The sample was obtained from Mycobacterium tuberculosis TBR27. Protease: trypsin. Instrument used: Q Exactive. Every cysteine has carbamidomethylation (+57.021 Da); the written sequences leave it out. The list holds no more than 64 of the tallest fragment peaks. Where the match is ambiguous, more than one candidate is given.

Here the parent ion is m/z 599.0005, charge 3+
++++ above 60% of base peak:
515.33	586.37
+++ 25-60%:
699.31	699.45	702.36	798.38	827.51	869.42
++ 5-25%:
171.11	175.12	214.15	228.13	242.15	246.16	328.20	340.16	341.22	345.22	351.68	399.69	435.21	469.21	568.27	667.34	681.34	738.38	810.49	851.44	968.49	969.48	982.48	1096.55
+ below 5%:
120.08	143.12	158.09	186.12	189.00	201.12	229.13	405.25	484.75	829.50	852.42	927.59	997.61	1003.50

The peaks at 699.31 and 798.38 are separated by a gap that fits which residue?
Observed difference: 99.07. Matching residue: valine (V). Residue mass: 99.07.

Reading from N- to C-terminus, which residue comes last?
Arginine, i.e. R.

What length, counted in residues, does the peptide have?
Residues: 18.

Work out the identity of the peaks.
175.12 (y1), 246.16 (y2), 345.22 (y3), 515.33 (y5), 586.37 (y6), 699.45 (y7), 827.51 (y8), 997.61 (y10), 699.31 (b7), 798.38 (b8), 869.42 (b9), 968.49 (b10), 1096.55 (b11), 158.09 (y1-NH3), 229.13 (y2-NH3), 328.20 (y3-NH3), 810.49 (y8-NH3), 143.12 (int VA-CO), 171.11 (int VA), 214.15 (int QI-CO), 228.13 (int VQ), 242.15 (int QI), 340.16 (int PNGA), 341.22 (int VQI), 469.21 (int PNGAE), 568.27 (int PNGAEV), 969.48 (b10 iso1)

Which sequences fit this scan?
MPNGAEVVAVQIAGLVAR
ID confidence: 99%
Alternative assignments: none close

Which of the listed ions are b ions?
b7, b8, b9, b10 and b11.

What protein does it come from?
Phosphatidylserine decarboxylase proenzyme (psd, P9WHQ5), residues 158 to 175.

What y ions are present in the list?
y1, y2, y3, y5, y6, y7, y8 and y10.

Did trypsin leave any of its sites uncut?
There are none.